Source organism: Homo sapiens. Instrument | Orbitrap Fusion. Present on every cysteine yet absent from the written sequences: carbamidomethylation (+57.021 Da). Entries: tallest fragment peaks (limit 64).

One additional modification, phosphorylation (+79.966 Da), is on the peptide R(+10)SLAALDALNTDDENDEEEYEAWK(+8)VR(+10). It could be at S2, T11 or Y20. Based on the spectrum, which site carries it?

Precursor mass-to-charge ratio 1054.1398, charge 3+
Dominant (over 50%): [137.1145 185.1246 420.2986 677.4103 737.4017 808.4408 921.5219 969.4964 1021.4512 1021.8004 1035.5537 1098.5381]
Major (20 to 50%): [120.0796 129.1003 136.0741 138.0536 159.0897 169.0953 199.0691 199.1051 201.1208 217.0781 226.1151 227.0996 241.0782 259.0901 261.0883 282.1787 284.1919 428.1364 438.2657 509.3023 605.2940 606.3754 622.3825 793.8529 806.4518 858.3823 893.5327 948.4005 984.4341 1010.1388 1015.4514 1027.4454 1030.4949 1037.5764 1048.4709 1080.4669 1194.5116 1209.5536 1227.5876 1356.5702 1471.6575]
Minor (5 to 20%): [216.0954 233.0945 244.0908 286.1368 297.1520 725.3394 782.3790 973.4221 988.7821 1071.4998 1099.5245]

The modified residue is T11: R(+10)SLAALDALNT(ph)DDENDEEEYEAWK(+8)VR(+10). b_7+ at 737.4017, b_9+ at 921.5219 and b_10+ at 1035.5537 will fit T11 but will not fit S2. y_7+ at 969.4964, y_8+ at 1098.5381 and y_9+ at 1227.5876 will fit T11 but will not fit Y20.

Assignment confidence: almost certain
Matched peaks: 136.0741 imm(Y) | 159.0897 imm(W) | 185.1246 y_1+ | 201.1208 SL internal | 216.0954 EN-CO internal | 241.0782 EE-H2O internal | 244.0908 EN internal | 259.0901 EE internal | 284.1919 y_2+ | 420.2986 y_3+ | 438.2657 b_4+ | 509.3023 b_5+ | 605.2940 y_9-H2O++ | 606.3754 y_4+ | 622.3825 b_6+ | 677.4103 y_5+ | 737.4017 b_7+ | 806.4518 y_6+ | 808.4408 b_8+ | 893.5327 a_9+ | 921.5219 b_9+ | 969.4964 y_7+ | 1021.4512 parent-H3PO4+++ | 1021.8004 parent-H3PO4+++ isotope | 1035.5537 b_10+ | 1098.5381 y_8+ | 1099.5245 y_8+ isotope | 1227.5876 y_9+ | 1471.6575 y_11+